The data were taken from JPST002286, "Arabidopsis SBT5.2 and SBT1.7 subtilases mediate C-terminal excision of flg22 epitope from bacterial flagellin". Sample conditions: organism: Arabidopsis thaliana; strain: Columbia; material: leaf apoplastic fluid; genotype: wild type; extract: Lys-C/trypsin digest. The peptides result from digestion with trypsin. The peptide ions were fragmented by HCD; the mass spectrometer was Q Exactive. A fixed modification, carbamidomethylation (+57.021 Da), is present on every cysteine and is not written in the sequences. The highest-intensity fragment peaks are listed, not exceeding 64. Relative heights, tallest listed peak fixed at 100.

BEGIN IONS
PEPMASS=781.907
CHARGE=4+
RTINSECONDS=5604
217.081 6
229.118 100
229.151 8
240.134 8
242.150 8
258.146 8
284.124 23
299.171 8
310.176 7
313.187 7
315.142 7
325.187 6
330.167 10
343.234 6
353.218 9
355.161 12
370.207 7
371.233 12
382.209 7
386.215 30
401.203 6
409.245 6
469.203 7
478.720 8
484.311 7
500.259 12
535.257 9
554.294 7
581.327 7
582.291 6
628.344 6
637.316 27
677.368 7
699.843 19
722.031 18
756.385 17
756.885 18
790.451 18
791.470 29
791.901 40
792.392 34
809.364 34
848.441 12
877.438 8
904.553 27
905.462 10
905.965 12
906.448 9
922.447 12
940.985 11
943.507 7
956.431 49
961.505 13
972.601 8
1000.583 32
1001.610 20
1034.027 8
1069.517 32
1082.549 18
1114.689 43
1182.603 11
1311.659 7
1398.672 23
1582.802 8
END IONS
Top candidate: IGSIIWAGYPGEAGGIAISEIIFGDHNPGGR, 90%
Formula: C142H214N38O42
Monoisotopic mass: 3123.5778 Da
Share of listed intensity explained: 58%
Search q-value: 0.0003
Order taken from the database: I1-S3, W6-Y9, G11-E12, G24-D25, P28-R31
Interpreted peaks: y9 956.431, y15²⁺ 791.901, y8 809.364, y10 1069.517, y4 386.215, y6 637.316, y13 1398.672, int(PGE) 284.124, y13²⁺ 699.843, y22³⁺ 722.031, y22²⁺ 1082.549, y14²⁺ 13C 756.885, y14²⁺ 756.385, b9 961.505, y18²⁺ 13C 905.965, b4 371.233, y5 500.259, y16²⁺ 848.441, int(PGEA) 355.161, y19²⁺ 940.985, y11 1182.603, int(ISE) 330.167, y18²⁺ 905.462, b4-H2O 353.218, y10²⁺ 535.257, b3-H2O 240.134, int(AGGI) 299.171, y9²⁺ 478.720, y15 1582.802, b3 258.146, int(GIA) 242.150, y21²⁺ 1034.027, b9-H2O 943.507, int(WAG) 315.142, y12 1311.659, int(PGEAGG) 469.203, b5 484.311, int(AISE) 401.203, a4 343.234, int(SE) 217.081